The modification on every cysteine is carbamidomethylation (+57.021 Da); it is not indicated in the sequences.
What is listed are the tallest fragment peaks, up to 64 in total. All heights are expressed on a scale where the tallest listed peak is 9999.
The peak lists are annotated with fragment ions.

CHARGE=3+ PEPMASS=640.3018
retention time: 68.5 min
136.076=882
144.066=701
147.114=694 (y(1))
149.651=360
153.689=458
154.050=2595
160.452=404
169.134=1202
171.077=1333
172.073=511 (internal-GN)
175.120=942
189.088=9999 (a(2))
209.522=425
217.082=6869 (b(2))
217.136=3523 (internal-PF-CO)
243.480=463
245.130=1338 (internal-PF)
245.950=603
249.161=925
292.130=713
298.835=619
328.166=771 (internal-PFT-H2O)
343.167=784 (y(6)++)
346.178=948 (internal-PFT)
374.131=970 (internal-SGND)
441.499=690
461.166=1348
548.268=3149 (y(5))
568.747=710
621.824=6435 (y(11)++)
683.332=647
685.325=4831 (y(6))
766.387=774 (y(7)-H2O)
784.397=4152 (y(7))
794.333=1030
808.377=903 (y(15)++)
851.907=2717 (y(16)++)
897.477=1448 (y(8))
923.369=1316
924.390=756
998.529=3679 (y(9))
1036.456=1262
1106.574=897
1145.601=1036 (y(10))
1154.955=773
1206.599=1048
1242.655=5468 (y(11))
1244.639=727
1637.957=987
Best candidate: SESSGNDPFTIVHENTGK, very high, 99%
Modified residues: none | Calculated mass: 1917.8704 Da | Matched intensity: 71% | Bonds covered: 10 of 17 | Protein match: Lymphocyte antigen 75 (Ly75, Q60767) | Organism: Mus musculus | Precursor neutral mass: 1917.884 Da | Residues whose order the peaks leave open: S1-E2, S4-D7, E14-G17

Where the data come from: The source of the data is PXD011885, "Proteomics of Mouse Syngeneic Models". The specimen is from Mus musculus. Recorded for this sample: strain: A20; tumor type: B cell lymphoma; extract: membrane-enriched fraction. Protease used: trypsin. Fragment spectra were generated by HCD and measured on Q Exactive.